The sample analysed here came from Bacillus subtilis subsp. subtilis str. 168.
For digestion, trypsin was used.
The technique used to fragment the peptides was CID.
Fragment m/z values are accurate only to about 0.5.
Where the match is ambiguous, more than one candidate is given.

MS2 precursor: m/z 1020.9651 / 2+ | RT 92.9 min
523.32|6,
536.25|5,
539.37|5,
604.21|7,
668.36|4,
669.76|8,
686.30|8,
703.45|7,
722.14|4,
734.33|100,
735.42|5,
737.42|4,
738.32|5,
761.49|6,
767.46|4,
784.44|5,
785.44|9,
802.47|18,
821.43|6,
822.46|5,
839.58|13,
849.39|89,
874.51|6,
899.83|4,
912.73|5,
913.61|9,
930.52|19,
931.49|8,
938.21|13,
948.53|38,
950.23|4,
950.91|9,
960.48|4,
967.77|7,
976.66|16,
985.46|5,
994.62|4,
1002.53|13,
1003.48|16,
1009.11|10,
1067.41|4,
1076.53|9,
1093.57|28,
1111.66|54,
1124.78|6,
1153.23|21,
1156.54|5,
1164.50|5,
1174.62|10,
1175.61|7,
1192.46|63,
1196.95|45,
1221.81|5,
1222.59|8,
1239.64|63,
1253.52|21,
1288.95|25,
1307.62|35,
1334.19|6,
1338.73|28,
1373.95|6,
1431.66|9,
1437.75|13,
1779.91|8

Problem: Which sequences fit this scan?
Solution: NASSDEVVQYVDPNNFSR
Confidence in the match: secure

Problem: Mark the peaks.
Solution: y4 523.32, b6 604.21, b7-NH3 686.30, b7 703.45, y6 734.33, y6 M+1 735.42, b8-H2O 784.44, b8-NH3 785.44, b8 802.47, y7 849.39, b9 930.52, y8 948.53, b10-NH3 1076.53, b10 1093.57, y9 1111.66, b11-H2O 1174.62, b11 1192.46, y10-NH3 1222.59, y10 1239.64, b12 1307.62, y11 1338.73, y12 1437.75, b16 1779.91

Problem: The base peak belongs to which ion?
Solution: The peak at m/z 734.33 is y6: the last 6 residues (PNNFSR), charge 1+.

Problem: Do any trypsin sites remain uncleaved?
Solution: The peptide contains none.

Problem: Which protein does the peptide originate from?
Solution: Beta-N-acetylglucosaminidase (lytD, P39848), residues 681 to 698.

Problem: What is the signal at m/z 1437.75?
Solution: The signal at m/z 1437.75 is annotated y12: the last 12 residues (VVQYVDPNNFSR), charge 1+.